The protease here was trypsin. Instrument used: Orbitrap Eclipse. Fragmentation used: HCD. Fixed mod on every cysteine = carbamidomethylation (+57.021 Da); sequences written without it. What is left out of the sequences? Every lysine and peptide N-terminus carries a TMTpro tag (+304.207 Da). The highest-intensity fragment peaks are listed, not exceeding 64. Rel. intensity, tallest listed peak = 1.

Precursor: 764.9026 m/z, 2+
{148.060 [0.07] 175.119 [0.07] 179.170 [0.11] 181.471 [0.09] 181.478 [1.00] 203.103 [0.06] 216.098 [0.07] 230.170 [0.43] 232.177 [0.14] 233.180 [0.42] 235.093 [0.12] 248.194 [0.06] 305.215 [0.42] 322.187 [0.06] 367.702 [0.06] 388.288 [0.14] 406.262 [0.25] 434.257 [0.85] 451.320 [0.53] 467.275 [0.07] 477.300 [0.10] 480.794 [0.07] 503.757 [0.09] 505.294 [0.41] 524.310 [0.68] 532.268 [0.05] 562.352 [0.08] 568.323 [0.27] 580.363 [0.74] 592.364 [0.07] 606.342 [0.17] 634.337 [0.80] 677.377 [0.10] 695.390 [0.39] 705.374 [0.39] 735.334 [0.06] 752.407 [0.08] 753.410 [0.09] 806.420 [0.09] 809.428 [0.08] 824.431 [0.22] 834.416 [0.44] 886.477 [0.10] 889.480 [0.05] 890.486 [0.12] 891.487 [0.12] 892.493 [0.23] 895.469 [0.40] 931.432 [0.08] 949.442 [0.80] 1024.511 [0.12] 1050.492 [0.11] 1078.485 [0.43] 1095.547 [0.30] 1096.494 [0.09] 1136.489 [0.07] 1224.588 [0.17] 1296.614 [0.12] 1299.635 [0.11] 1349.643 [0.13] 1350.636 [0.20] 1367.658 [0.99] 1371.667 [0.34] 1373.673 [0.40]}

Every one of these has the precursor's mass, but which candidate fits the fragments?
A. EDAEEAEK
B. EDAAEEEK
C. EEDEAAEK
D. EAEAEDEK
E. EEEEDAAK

Chosen: D (EAEAEDEK).

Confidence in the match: 99%
Assigned peaks:
| m/z | ion |
|---|---|
| 434.26 | b1 |
| 949.44 | b6 |
| 634.34 | b3 |
| 580.36 | y2 |
| 451.32 | y1 |
| 834.42 | b5 |
| 1078.49 | b7 |
| 305.22 | cleaved tag |
| 505.29 | b2 |
| 895.47 | y5 |
| 695.39 | y3 |
| 705.37 | b4 |
| 1095.55 | y7 |
| 406.26 | a1 |
| 824.43 | y4 |
| 606.34 | a3 |
| 1024.51 | y6 |
| 1050.49 | a7 |
| 677.38 | y3-H2O |
| 477.30 | a2 |
| 503.76 | y6-H2O^2 |
| 806.42 | y4-H2O |
| 562.35 | y2-H2O |
| 931.43 | b6-H2O |